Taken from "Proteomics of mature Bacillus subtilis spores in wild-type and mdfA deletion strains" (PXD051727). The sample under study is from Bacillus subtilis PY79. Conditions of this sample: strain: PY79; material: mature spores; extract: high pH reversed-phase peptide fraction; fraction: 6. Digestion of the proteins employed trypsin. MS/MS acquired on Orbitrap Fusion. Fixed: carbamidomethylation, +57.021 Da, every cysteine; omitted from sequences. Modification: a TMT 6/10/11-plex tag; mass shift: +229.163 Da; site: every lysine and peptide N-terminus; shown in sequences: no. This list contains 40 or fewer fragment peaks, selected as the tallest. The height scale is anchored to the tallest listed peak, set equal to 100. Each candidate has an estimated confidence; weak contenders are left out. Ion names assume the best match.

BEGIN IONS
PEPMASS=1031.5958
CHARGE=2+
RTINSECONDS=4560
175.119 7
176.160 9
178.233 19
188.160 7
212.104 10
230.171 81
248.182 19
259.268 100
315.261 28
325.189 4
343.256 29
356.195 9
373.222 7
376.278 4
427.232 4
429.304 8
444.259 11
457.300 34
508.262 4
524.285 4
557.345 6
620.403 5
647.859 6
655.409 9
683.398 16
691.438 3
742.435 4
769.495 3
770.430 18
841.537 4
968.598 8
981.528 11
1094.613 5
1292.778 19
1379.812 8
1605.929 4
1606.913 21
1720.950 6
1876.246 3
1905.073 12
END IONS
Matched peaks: 175.119 y1, 212.104 internal-NP, 230.171 whole tag, 315.261 a1, 325.189 internal-PNI, 343.256 b1, 356.195 y3-NH3, 373.222 y3, 427.232 y4-NH3, 429.304 a2, 444.259 y4, 457.300 b2, 524.285 internal-PNIQA, 557.345 y5, 683.398 b4, 742.435 a5, 769.495 y7, 770.430 b5, 968.598 y9, 981.528 b7, 1094.613 b8, 1292.778 y12, 1379.812 y13
Top hit: INPESPNIQAIVIAPTR [0.99]
Chemical formula: C89[13C]4H157N24[15N]O27; Calculated monoisotopic mass: 2061.1785 Da; Precursor error: -0.7 ppm; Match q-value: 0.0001; Protein: DEAD-box ATP-dependent RNA helicase CshA (cshA, P96614); Taxon: Bacillus subtilis; Observed mass: 2061.177 Da